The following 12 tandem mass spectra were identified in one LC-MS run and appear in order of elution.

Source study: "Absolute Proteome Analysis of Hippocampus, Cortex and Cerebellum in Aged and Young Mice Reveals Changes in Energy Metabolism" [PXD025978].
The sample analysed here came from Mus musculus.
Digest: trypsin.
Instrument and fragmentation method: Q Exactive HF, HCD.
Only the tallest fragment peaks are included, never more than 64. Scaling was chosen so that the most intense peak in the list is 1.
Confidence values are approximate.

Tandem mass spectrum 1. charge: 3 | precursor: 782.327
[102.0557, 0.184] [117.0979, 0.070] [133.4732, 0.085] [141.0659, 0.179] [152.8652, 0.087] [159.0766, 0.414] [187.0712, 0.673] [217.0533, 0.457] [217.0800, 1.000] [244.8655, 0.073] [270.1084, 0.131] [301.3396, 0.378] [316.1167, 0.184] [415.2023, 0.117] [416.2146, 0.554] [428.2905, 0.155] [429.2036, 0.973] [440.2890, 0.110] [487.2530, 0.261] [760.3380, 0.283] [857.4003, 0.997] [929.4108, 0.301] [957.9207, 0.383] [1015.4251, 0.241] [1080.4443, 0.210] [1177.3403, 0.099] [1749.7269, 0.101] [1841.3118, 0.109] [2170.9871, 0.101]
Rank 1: GEEDGPEERSGDETPGSEAPGDK (probable)
PTMs: none
Calculated mass: 2343.9575 Da
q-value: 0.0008
Order not fixed by the main ion series: G1-E2, P6-T14, P15-E18, P20-K23
Annotation:
y4: 416.2146
y5: 487.2530
y9: 857.4003
y9(2+): 429.2036
y18(2+): 929.4108
y19(2+): 957.9207
y20(2+): 1015.4251
b2: 187.0712
b3: 316.1167
a2: 159.0766
internal SE: 217.0800
internal DGP: 270.1084
imm(E): 102.0557

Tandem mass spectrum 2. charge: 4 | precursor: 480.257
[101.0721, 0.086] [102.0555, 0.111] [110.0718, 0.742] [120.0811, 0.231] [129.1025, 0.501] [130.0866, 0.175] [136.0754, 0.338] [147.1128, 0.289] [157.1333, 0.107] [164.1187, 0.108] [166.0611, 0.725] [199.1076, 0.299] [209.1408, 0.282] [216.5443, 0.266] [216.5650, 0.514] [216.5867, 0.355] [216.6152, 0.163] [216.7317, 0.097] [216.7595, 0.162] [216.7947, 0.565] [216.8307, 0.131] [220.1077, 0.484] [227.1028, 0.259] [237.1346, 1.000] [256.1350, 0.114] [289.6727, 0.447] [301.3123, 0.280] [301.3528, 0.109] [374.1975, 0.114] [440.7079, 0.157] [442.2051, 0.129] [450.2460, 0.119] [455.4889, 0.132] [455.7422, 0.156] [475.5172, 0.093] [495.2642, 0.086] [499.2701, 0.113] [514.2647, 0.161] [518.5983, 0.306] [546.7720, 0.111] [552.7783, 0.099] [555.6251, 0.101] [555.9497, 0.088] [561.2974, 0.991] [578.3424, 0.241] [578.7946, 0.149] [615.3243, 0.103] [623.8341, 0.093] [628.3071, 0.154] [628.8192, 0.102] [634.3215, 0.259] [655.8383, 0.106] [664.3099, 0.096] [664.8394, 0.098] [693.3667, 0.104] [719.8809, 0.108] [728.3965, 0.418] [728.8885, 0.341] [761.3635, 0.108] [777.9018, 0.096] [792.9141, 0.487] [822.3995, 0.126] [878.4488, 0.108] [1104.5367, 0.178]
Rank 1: VHPEVQRHLEDFRQK (secure)
PTMs: none
Calculated mass: 1916.9969 Da
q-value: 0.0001
From protein: Rho guanine nucleotide exchange factor 12 (Arhgef12, Q8R4H2)
Order not fixed by the main ion series: V5-L9, F12-Q14
Annotation:
y1: 147.1128
y4: 578.3424
y4(2+): 289.6727
y5: 693.3667
y6: 822.3995
y11(2+): 728.3965
y12(2+): 792.9141
y13(3+): 561.2974
y14(4+): 455.4889
b2: 237.1346
y1-18: 129.1025
y1-17: 130.0866
y11-17(2+): 719.8809
a2: 209.1408
imm(Q): 101.0721
imm(E): 102.0555
imm(H): 110.0718
imm(F): 120.0811
y14(4+)+i: 455.7422

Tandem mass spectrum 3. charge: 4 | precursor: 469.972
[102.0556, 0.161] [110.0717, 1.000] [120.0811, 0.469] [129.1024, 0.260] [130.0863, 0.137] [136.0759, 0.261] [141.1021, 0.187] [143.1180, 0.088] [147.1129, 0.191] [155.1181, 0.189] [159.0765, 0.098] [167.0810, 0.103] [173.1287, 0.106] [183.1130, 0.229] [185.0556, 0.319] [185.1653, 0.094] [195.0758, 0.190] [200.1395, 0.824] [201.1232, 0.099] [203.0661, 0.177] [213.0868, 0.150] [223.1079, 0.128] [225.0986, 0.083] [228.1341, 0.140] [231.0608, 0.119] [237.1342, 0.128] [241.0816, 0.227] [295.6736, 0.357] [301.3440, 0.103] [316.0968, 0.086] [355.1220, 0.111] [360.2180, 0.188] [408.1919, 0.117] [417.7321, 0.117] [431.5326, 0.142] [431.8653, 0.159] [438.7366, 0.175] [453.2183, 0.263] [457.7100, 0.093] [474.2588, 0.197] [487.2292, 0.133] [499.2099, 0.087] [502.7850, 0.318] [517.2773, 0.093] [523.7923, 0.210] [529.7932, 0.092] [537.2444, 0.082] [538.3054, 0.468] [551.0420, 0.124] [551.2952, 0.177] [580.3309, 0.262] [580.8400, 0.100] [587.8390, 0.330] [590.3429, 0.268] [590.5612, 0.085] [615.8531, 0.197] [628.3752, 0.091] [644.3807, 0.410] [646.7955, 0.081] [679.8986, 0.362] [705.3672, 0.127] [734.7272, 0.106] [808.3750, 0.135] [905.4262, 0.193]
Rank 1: EENIVHSYPCDWRTK (probable)
PTMs: none
Calculated mass: 1875.8574 Da
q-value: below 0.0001
From protein: Isoleucine--tRNA ligase, mitochondrial (Iars2, Q8BIJ6)
Order not fixed by the main ion series: E1-V5, H6-Y8, W12-T14
Annotation:
y1: 147.1129
y4: 590.3429
y4(2+): 295.6736
y5: 705.3672
y6: 808.3750
y7: 905.4262
y7(2+): 453.2183
y10(2+): 646.7955
y10(3+): 431.5326
y1-18: 129.1024
y1-17: 130.0863
b2-18: 241.0816
b3-18: 355.1220
a1: 102.0556
internal PCD: 316.0968
internal VHSY: 487.2292
imm(H): 110.0717
imm(Y): 136.0759
y10(3+)+i: 431.8653

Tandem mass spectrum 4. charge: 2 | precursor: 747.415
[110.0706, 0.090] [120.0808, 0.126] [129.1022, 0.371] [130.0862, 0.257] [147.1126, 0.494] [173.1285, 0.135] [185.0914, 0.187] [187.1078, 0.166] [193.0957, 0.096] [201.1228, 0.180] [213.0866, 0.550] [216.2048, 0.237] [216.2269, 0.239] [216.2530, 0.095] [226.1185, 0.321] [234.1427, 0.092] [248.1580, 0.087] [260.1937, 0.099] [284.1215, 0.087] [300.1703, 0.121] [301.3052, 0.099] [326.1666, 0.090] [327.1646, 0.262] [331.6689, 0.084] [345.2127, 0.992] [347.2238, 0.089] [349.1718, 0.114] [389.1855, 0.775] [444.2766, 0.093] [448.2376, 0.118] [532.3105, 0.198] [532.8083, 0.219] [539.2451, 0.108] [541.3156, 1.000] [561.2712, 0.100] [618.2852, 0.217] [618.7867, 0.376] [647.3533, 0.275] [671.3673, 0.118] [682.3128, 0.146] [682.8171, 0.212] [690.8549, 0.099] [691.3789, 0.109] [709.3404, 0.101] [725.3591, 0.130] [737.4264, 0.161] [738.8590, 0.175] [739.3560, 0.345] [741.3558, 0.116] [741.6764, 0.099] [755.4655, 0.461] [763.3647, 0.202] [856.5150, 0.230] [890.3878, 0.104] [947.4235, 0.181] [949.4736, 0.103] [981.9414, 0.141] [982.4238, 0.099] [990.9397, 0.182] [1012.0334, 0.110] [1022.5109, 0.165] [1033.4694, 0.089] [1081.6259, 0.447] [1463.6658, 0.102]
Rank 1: LSPDPQTPTLVPTK (secure)
PTMs: none
Calculated mass: 1492.8137 Da
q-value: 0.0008
From protein: Microtubule-associated serine/threonine-protein kinase 1 (Mast1, Q9R1L5)
Order not fixed by the main ion series: L1-S2, P3-D4, P5-Q6, P8-L10
Annotation:
y1: 147.1126
y2: 248.1580
y3: 345.2127
y4: 444.2766
y7: 755.4655
y8: 856.5150
y10: 1081.6259
y10(2+): 541.3156
y12(2+): 647.3533
b2: 201.1228
b7: 739.3560
y1-18: 129.1022
y1-17: 130.0862
y10-18(2+): 532.3105
y10-17(2+): 532.8083
a2: 173.1285
internal PQT: 327.1646
internal PDPQT: 539.2451

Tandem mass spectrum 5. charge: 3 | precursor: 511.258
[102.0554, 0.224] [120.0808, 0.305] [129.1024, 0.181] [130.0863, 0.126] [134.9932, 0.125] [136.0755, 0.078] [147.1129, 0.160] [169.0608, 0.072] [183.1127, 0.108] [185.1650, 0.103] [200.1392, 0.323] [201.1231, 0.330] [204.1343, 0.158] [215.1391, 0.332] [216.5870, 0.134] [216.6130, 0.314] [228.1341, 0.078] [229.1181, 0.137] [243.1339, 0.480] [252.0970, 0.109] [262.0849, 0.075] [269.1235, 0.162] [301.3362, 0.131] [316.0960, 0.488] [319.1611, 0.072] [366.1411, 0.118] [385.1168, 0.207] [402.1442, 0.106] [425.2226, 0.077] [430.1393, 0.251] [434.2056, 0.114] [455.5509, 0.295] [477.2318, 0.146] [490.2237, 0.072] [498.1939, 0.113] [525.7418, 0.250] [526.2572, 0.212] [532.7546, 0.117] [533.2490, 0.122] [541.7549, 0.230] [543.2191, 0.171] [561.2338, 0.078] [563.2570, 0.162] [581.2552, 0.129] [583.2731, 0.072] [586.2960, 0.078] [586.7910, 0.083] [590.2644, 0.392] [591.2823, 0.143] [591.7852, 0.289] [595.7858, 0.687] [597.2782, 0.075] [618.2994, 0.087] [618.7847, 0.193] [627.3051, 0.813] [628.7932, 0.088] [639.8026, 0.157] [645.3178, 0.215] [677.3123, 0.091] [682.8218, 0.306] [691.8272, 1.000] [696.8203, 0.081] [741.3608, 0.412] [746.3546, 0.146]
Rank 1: LEVPEDLRQMCAK (probable)
PTMs: none
Calculated mass: 1530.7534 Da
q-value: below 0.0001
From protein: Fragile X messenger ribonucleoprotein 1 (Fmr1, P35922)
Order not fixed by the main ion series: L1-E2, P4-D6, L7-A12
Annotation:
y1: 147.1129
y7(2+): 425.2226
y10(2+): 595.7858
y11(2+): 645.3178
b2: 243.1339
y1-18: 129.1024
y1-17: 130.0863
y2-18: 200.1392
y2-17: 201.1231
a2: 215.1391
imm(E): 102.0554

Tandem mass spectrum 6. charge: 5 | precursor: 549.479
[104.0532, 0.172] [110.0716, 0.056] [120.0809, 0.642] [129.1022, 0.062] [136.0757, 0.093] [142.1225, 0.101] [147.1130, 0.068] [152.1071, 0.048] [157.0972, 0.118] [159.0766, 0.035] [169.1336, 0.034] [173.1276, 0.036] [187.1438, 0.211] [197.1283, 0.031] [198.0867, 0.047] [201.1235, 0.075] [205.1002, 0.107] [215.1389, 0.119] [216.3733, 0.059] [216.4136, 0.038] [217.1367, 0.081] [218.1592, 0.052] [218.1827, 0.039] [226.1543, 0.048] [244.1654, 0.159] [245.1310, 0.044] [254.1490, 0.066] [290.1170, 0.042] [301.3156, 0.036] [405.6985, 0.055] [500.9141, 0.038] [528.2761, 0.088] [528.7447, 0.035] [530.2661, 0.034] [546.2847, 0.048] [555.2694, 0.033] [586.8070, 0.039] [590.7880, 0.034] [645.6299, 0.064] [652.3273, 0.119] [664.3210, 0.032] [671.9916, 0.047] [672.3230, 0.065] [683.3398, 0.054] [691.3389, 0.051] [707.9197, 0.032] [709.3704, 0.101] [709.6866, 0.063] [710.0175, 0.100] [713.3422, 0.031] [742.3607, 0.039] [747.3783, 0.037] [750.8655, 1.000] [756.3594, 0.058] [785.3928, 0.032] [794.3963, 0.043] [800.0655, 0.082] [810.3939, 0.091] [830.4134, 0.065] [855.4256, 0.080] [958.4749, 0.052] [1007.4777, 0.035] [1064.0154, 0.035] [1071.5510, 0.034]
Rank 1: LTMGTLLNSDRDHAFLQFHNSTPK (secure)
PTMs: none
Calculated mass: 2742.3548 Da
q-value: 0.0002
From protein: Voltage-dependent calcium channel gamma-3 subunit (Cacng3, Q9JJV5)
Order not fixed by the main ion series: L1-T2, G4-T5, N8-F15, N20-T22
Annotation:
y1: 147.1130
y2: 244.1654
y5: 546.2847
y6: 683.3398
y7: 830.4134
y8: 958.4749
y9: 1071.5510
y17(2+): 1007.4777
y17(3+): 671.9916
y18(2+): 1064.0154
y18(3+): 709.6866
y19(3+): 747.3783
y21(3+): 800.0655
b2: 215.1389
y1-18: 129.1022
y2-18: 226.1543
y5-18: 528.2761
b2-18: 197.1283
a2: 187.1438
internal TMG: 290.1170
imm(M): 104.0532
imm(H): 110.0716
imm(F): 120.0809
y17(3+)+i: 672.3230
y18(3+)+i: 710.0175

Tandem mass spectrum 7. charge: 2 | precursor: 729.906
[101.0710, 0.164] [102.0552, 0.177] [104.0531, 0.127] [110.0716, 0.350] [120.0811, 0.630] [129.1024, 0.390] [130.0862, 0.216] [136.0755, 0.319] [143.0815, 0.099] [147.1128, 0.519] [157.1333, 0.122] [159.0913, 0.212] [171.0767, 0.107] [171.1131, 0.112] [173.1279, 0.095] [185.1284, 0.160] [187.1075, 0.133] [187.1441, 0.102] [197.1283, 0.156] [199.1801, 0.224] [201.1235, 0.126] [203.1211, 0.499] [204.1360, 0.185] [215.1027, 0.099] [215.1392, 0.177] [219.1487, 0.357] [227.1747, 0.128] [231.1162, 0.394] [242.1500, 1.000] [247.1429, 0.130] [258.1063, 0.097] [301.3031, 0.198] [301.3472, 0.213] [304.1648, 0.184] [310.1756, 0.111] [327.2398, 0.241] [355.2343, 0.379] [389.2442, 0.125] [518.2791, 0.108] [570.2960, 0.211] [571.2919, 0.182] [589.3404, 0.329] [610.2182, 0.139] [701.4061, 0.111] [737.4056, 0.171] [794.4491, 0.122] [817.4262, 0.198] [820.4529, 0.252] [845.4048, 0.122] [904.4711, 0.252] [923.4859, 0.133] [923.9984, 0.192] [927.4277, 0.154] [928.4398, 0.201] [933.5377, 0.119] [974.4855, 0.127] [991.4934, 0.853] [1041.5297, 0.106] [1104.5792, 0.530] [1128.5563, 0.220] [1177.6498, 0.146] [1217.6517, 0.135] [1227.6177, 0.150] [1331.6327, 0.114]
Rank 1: GALLLSSGELEELK (secure)
PTMs: none
Calculated mass: 1457.7977 Da
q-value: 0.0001
From protein: Golgb1 protein (Golgb1, B2RWW2)
Order not fixed by the main ion series: A2-L3, G8-L10, E12-L13
Annotation:
y1: 147.1128
y3: 389.2442
y4: 518.2791
y7: 817.4262
y8: 904.4711
y9: 991.4934
y10: 1104.5792
y11: 1217.6517
y13(2+): 701.4061
b3: 242.1500
b4: 355.2343
y1-18: 129.1024
y1-17: 130.0862
y9-17: 974.4855
a2: 101.0710
a4: 327.2398
imm(E): 102.0552

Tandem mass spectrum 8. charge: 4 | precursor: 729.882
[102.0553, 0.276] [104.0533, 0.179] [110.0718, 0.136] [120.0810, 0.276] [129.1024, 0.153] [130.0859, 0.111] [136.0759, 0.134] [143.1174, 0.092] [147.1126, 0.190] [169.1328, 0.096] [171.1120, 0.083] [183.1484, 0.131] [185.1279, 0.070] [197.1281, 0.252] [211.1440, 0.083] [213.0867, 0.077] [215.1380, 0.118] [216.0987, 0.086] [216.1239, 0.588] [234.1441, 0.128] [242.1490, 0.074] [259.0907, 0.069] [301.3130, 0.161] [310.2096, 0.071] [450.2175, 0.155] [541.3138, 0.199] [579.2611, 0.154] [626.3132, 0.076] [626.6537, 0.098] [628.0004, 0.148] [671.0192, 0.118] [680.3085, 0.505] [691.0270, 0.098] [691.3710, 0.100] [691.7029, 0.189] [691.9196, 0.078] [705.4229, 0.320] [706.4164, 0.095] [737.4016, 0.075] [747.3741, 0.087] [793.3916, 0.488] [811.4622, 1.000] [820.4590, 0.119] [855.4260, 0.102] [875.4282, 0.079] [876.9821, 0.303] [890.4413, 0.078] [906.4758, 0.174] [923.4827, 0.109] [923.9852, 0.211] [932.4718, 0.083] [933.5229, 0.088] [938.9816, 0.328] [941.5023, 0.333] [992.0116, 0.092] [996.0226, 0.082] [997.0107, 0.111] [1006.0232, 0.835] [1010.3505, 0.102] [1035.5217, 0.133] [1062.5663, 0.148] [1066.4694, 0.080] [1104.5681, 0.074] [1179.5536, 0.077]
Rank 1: RTIFLLHRITSAPDMEEILTESESK (probable)
PTMs: none
Calculated mass: 2915.5063 Da
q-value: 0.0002
From protein: Translin-associated protein X (Tsnax, Q9QZE7)
Order not fixed by the main ion series: R1-A12, P13-D14, S22-E23
Annotation:
y1: 147.1126
y2: 234.1441
y4: 450.2175
y5: 579.2611
y6: 680.3085
y7: 793.3916
y8: 906.4758
y9: 1035.5217
b12(2+): 705.4229
b14(2+): 811.4622
b14(3+): 541.3138
b15(2+): 876.9821
b16(2+): 941.5023
b16(3+): 628.0004
b17(2+): 1006.0232
b17(3+): 671.0192
b18(2+): 1062.5663
y1-18: 129.1024
y1-17: 130.0859
b17-18(2+): 997.0107
internal TI-18: 197.1281
internal PD: 213.0867
internal TI: 215.1380
internal EE: 259.0907
imm(E): 102.0553
imm(M): 104.0533
imm(H): 110.0718
imm(F): 120.0810

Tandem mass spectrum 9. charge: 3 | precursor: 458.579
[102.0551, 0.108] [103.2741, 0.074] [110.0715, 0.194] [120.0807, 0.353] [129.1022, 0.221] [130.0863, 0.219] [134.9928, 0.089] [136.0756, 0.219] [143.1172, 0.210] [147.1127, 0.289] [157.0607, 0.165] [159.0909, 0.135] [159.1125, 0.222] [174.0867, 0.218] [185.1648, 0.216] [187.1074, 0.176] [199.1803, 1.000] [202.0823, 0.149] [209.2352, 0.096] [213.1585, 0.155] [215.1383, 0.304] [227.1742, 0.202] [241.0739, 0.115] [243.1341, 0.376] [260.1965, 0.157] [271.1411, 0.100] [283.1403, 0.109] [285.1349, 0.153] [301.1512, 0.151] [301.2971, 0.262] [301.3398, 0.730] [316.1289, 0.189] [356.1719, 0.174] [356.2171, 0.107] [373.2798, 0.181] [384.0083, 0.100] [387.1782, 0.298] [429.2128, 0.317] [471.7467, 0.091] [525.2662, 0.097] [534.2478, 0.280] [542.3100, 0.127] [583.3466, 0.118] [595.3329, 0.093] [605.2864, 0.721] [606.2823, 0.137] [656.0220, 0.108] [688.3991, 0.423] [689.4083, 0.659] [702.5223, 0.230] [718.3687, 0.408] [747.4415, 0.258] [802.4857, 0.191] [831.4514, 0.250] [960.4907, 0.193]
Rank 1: NSVLEIIAFHCK (secure)
PTMs: none
Calculated mass: 1372.7173 Da
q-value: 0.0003
From protein: Transient receptor potential cation channel subfamily V member 2 (Trpv2, Q9WTR1)
Order not fixed by the main ion series: N1-S2, H10-C11
Annotation:
y1: 147.1127
y3: 387.1782
y4: 534.2478
y5: 605.2864
y6: 718.3687
y7: 831.4514
y8: 960.4907
b2: 202.0823
b3: 301.1512
y1-18: 129.1022
y1-17: 130.0863
y8-18(2+): 471.7467
b3-18: 283.1403
b5-18: 525.2662
a2: 174.0867
internal AFH: 356.1719
internal LEI: 356.2171
imm(E): 102.0551
imm(H): 110.0715
imm(F): 120.0807

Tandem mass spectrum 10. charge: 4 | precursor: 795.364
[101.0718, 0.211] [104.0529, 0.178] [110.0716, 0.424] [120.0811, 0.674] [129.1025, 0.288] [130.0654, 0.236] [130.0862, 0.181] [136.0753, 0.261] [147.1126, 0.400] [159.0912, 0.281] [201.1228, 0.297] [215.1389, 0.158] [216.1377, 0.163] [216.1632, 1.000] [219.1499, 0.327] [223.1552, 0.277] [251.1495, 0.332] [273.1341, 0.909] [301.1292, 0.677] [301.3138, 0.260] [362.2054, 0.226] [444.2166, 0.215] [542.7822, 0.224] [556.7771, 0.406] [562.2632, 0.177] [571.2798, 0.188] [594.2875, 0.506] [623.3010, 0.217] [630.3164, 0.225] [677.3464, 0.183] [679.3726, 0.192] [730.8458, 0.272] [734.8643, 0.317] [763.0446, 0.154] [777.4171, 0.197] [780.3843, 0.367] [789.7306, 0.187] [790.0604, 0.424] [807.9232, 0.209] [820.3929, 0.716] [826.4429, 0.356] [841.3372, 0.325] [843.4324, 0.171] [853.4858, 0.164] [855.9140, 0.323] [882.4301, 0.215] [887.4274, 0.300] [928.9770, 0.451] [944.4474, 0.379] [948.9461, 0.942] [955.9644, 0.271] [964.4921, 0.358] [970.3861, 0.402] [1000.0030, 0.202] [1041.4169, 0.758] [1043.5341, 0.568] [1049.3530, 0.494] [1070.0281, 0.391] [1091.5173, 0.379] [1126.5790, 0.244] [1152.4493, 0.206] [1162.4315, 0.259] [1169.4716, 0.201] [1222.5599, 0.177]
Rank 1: HIDIDPNNAHILDGNAADLQAECDAFEEK (probable)
PTMs: none
Calculated mass: 3177.4309 Da
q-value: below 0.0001
From protein: Glucosamine-6-phosphate deaminase 2 (Gnpda2, Q9CRC9)
Order not fixed by the main ion series: H1-I2, D3-D5, P6-L12, G14-N15, A17-D18, C23-D24, A25-E28
Annotation:
y1: 147.1126
y5: 623.3010
y7: 841.3372
y8: 970.3861
y9: 1041.4169
y10: 1169.4716
b2: 251.1495
b5: 594.2875
b12(2+): 677.3464
b13(2+): 734.8643
b15(2+): 820.3929
b16(2+): 855.9140
b18(2+): 948.9461
y1-18: 129.1025
y1-17: 130.0862
y10-17: 1152.4493
b17-18(2+): 882.4301
a2: 223.1552
imm(Q): 101.0718
imm(H): 110.0716
imm(F): 120.0811
Apparently also in the isolation window: DMHGDSEYNIMFGPDICGPGTK, charge 3, m/z 795.34; its peaks: y6 562.2632, y9 887.4274, y10 944.4474, y11 1091.5173, y12 1222.5599

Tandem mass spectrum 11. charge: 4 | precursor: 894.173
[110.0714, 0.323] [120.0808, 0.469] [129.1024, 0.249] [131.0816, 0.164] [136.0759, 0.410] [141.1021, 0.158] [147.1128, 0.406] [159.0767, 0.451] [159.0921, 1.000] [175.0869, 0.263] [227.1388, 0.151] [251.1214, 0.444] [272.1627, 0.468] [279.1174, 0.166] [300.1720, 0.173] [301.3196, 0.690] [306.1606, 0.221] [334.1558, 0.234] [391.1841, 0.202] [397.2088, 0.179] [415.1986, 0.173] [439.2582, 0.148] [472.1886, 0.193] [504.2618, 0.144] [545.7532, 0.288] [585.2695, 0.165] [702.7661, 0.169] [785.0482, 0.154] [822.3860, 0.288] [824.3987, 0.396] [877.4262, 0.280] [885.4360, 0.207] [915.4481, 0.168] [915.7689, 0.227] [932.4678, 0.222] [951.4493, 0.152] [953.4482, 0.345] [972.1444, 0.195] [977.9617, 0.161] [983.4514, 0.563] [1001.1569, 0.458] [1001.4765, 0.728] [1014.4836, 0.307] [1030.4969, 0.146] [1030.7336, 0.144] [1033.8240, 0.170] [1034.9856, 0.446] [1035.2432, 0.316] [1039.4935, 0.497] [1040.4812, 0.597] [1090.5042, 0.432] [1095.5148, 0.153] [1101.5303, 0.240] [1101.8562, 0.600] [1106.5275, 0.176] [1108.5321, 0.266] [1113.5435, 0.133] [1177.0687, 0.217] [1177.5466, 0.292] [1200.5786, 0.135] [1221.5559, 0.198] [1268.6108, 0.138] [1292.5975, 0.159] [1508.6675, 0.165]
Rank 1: SALWDSGLDYLHGTGHGVGSFLNVHEGPCGISYK (probable)
PTMs: none
Calculated mass: 3572.6783 Da
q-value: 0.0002
From protein: Xaa-Pro aminopeptidase 1 (Xpnpep1, Q6P1B1)
Order not fixed by the main ion series: S1-A2, G7-L8, D9-L11, G13-H16, G17-V24, G27-I31, S32-Y33
Annotation:
y1: 147.1128
y3: 397.2088
y8: 824.3987
y9: 953.4482
y10: 1090.5042
y10(2+): 545.7532
y18(2+): 932.4678
y22(2+): 1108.5321
y23(2+): 1177.0687
y23(3+): 785.0482
y26(3+): 915.4481
y28(3+): 972.1444
y29(3+): 1001.1569
y30(3+): 1039.4935
y31(3+): 1101.5303
b2: 159.0767
b3: 272.1627
b11: 1221.5559
y1-18: 129.1024
a2: 131.0816
internal LW: 300.1720
internal LWD: 415.1986
imm(H): 110.0714
imm(F): 120.0808
imm(Y): 136.0759
imm(W): 159.0921
y31(3+)+i: 1101.8562

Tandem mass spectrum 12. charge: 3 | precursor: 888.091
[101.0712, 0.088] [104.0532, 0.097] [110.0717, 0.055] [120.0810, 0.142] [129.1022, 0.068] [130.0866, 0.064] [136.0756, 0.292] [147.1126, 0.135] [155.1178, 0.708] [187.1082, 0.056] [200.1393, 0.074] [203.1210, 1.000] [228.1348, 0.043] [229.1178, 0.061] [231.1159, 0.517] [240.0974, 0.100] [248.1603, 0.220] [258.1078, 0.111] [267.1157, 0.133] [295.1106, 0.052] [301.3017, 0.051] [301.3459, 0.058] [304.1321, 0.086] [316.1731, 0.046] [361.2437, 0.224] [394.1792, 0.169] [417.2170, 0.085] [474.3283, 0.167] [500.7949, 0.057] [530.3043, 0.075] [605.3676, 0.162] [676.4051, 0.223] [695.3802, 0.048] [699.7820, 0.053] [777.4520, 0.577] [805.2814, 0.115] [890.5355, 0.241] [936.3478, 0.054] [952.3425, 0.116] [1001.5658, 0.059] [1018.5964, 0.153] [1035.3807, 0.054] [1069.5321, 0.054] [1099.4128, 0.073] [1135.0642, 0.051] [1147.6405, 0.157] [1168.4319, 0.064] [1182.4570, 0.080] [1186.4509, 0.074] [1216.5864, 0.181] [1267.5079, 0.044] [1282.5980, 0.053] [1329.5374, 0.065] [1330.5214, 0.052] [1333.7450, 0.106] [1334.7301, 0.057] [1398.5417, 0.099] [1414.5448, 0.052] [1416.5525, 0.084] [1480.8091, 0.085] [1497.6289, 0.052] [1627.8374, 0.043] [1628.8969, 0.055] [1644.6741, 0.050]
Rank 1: VMYMDEEHFFSVEQITAMLLTK (secure)
PTMs: none
Calculated mass: 2661.2529 Da
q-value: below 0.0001
From protein: Heat shock protein 105 kDa (Hsph1, Q61699)
Order not fixed by the main ion series: V1-M2, D5-H8
Annotation:
y1: 147.1126
y2: 248.1603
y3: 361.2437
y4: 474.3283
y5: 605.3676
y6: 676.4051
y7: 777.4520
y8: 890.5355
y9: 1018.5964
y10: 1147.6405
y12: 1333.7450
y13: 1480.8091
y18(2+): 1069.5321
y20(2+): 1216.5864
b2: 231.1159
b3: 394.1792
b8: 1035.3807
b9: 1182.4570
b10: 1329.5374
b11: 1416.5525
b13: 1644.6741
y1-18: 129.1022
y1-17: 130.0866
y9-17: 1001.5658
y9-18(2+): 500.7949
b11-18: 1398.5417
b11-18(2+): 699.7820
b12-18: 1497.6289
a2: 203.1210
internal SV: 187.1082
internal VE: 229.1178
internal EQ-18: 240.0974
internal EQ: 258.1078
internal MY-28: 267.1157
internal MY: 295.1106
internal TAM: 304.1321
internal ITAM: 417.2170
imm(Q): 101.0712
imm(M): 104.0532
imm(H): 110.0717
imm(F): 120.0810
imm(Y): 136.0756